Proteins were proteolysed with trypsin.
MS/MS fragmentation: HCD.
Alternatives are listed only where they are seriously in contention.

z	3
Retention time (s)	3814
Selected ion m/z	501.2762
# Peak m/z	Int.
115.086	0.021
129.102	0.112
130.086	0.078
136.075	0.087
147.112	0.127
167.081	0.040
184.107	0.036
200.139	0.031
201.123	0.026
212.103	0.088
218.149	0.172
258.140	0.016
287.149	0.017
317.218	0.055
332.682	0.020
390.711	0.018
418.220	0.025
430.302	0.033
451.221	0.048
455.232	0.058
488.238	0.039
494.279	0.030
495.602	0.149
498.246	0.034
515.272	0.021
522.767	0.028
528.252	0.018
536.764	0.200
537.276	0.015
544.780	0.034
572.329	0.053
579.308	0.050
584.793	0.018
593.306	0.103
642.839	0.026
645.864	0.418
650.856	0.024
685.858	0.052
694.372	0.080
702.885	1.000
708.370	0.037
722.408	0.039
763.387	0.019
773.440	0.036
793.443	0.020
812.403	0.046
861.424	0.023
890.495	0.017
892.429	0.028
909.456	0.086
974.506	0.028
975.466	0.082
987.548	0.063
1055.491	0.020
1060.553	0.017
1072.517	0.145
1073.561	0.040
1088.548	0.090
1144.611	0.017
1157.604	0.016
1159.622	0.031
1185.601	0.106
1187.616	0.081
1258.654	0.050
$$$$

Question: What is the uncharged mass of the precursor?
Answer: 1500.807 Da, obtained as 3 × (m/z − 1.00728).

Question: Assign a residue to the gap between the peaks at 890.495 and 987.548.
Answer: gap=97.053; residue=proline (P); residue mass=97.053

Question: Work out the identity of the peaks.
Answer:
129.102	y(1)-H2O
130.086	y(1)-NH3
136.075	immonium Y
147.112	y(1)
184.107	a(2)
200.139	y(2)-H2O
201.123	y(2)-NH3
212.103	b(2)
218.149	y(2)
258.140	b(4)++
317.218	y(3)
390.711	b(7)++
418.220	int(NFR)
430.302	y(4)
455.232	b(8)++
494.279	y(9)++
495.602	prec-NH3+++
498.246	b(4)-NH3
515.272	b(4)
528.252	b(9)-NH3++
536.764	b(9)++
572.329	y(10)++
584.793	b(10)-NH3++
593.306	b(10)++
642.839	b(11)++
645.864	y(11)++
694.372	y(12)-NH3++
702.885	y(12)++
722.408	y(6)
763.387	b(7)-NH3
793.443	y(7)
890.495	y(8)
892.429	b(8)-NH3
909.456	b(8)
987.548	y(9)
1055.491	b(9)-NH3
1072.517	b(9)
1157.604	a(10)
1185.601	b(10)

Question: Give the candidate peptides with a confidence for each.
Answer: PNFRPPAEYLVAK
Probability: 0.99